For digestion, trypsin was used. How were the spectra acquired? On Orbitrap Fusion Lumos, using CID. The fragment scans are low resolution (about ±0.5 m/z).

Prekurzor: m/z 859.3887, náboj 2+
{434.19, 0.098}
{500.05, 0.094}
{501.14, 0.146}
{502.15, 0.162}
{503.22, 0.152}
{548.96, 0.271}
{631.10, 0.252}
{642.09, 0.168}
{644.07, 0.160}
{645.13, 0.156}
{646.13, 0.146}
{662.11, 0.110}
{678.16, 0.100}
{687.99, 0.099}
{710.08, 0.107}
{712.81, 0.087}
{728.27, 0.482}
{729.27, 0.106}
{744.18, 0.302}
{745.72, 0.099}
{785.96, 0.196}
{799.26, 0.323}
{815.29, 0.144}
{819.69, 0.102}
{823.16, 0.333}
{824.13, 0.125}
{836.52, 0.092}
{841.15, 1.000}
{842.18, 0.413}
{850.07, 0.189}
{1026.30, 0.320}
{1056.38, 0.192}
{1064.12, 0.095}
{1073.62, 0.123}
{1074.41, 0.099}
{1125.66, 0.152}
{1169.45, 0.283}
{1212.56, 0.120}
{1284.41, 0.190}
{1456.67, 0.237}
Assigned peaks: 434.19 is y4, 548.96 is y5, 662.11 is y6, 799.26 is y7, 1026.30 is y10, 1125.66 is y11, 1212.56 is y12, 728.27 is y15²⁺, 785.96 is y16²⁺, 1056.38 is b11, 1169.45 is b12, 1284.41 is b13, 1456.67 is b15
Ranking:
  FDGDASVGGIHIN(+0.98)GDDK - confident
Mods: deamidation on N13; Calculated mass: 1716.7591 Da; Error: +2.2 ppm; Share of listed intensity explained: 37%; Bonds covered: 10 of 16; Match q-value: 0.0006; Measured neutral mass: 1716.763 Da; Residues the ladder does not order: G3-A5, G8-I10, G14-D15, D16-K17